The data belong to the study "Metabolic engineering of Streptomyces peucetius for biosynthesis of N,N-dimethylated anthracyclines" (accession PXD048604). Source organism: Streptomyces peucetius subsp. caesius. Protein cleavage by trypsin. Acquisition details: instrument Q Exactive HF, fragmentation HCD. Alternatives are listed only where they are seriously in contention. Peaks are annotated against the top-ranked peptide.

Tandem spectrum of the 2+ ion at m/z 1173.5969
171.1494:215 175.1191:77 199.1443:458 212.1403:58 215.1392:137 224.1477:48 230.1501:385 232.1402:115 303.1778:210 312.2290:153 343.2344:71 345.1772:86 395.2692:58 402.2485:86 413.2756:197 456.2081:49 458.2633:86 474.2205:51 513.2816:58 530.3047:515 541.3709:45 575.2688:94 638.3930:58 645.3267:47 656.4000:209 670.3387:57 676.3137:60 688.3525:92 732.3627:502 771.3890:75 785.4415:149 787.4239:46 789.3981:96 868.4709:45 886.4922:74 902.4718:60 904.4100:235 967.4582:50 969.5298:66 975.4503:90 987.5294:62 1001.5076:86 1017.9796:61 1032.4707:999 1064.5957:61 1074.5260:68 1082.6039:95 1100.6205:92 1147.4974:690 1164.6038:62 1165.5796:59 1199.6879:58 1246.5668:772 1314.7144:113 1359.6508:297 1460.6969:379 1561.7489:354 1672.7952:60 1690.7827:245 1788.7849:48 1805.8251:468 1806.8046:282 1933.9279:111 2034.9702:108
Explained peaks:
171.1494,a2
175.1191,y1
199.1443,b2
212.1403,int(TK-H2O)
215.1392,int(IT)
230.1501,int(TK)
232.1402,y2
303.1778,y3
312.2290,b3
343.2344,int(ITK)
345.1772,int(TKD)
395.2692,b4-H2O
402.2485,y4
413.2756,b4
458.2633,int(ITKD)
474.2205,int(TKDE)
513.2816,y5-NH3
530.3047,y5
541.3709,b5
638.3930,b6-H2O
645.3267,y6
656.4000,b6
732.3627,y7
785.4415,b7
868.4709,b8-H2O
886.4922,b8
904.4100,y9
967.4582,y19++
969.5298,b9-H2O
975.4503,y10
987.5294,b9
1017.9796,y20++
1032.4707,y11
1074.5260,y21++
1082.6039,b10-H2O
1100.6205,b10
1147.4974,y12
1199.6879,b11
1246.5668,y13
1314.7144,b12
1359.6508,y14
1460.6969,y15
1561.7489,y16
1690.7827,y17
1788.7849,y18-NH3
1805.8251,y18
1933.9279,y19
2034.9702,y20
Candidates, best first:
1) VVITKDETTIVDGAGDSDQVAGR - 99%
Calculated mass: 2345.1710 Da | Share of listed intensity explained: 88% | Bonds covered: 20 of 22 | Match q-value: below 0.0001 | Residues the ladder does not order: G15-D16